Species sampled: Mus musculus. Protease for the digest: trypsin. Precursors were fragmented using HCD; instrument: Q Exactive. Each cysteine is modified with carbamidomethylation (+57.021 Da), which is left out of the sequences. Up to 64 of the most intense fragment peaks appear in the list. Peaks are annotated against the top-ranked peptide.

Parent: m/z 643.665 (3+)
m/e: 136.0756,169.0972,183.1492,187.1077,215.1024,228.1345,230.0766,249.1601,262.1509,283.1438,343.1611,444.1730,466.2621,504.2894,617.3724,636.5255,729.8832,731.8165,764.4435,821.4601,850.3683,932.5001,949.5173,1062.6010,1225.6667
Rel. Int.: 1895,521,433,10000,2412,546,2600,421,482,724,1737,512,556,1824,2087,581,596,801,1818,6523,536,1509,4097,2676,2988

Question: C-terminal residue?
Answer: The residue is arginine (R).

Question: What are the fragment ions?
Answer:
y2	262.15
y3	504.29
y4	617.37
y5	764.44
y6	821.46
y7	949.52
y8	1062.60
y9	1225.67
b2	215.10
b4	444.17
y7-17	932.50
y7-18^2+	466.26
b7-17	850.37
a2	187.11
int NL	228.13
int DN	230.08
int DNL	343.16
Y immonium	136.08

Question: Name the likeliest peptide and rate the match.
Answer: DVDNLFYLQGFLK(gg)SR [0.99]

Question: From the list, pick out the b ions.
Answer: b2 and b4.